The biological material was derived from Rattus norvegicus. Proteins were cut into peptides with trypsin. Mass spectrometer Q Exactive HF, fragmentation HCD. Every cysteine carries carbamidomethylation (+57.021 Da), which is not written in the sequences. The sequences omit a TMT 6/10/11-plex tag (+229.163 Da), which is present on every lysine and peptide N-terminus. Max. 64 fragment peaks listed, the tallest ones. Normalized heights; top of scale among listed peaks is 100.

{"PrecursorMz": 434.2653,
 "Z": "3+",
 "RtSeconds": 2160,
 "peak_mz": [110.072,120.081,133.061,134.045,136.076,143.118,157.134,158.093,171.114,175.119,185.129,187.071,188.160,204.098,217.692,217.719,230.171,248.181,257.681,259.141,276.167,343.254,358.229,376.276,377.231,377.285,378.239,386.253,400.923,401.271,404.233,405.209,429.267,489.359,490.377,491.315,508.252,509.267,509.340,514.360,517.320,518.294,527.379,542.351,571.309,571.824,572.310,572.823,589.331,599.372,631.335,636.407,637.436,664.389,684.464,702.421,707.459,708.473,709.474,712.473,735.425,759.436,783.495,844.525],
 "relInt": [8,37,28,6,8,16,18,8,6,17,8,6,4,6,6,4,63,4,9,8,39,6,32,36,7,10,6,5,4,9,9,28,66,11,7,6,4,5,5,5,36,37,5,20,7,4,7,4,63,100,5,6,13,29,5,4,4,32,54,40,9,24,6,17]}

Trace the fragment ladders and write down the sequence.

The precursor is at m/z 434.2653, its charge is 3+, and its neutral mass is 1299.774 Da.

Beginning at water plus a proton (19.018), read the y ions from the C-terminus:
y1 175.119: +156.101 = R
y2 276.167: +101.048 = T
y3 405.209: +129.042 = E
y4 518.294: +113.085 = L/I
y5 589.331: +71.037 = A
y6 702.421: +113.090 = L/I
y7 759.436: +57.015 = G
Step from the last y ion to MH+: 541.35 = maybe R + R, after taking off the terminal +229.16

b ladder, read from the N-terminal end, beginning with a proton (1.007):
b1 358.229: +357.222 = Q with the terminal +229.16
b2 429.267: +71.038 = A
b3 542.351: +113.084 = L/I
b4 599.372: +57.021 = G
b6 783.495: +184.123 = perhaps A + L/I (order unknown)

The peptide in the match is QAIGIALETR, at 1299.771 Da by calculation. The mass differences alone cannot distinguish L from I.

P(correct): 99%
Fragment assignments:
  143.12 int IG-CO
  157.13 int AI-CO
  158.09 y1-NH3
  171.11 int IG
  175.12 y1
  185.13 int AI
  230.17 tag ion
  259.14 y2-NH3
  276.17 y2
  358.23 b1
  401.27 a2
  405.21 y3
  429.27 b2
  514.36 a3
  518.29 y4
  542.35 b3
  572.31 y5-NH3
  589.33 y5
  599.37 b4
  702.42 y6
  759.44 y7
  783.50 b6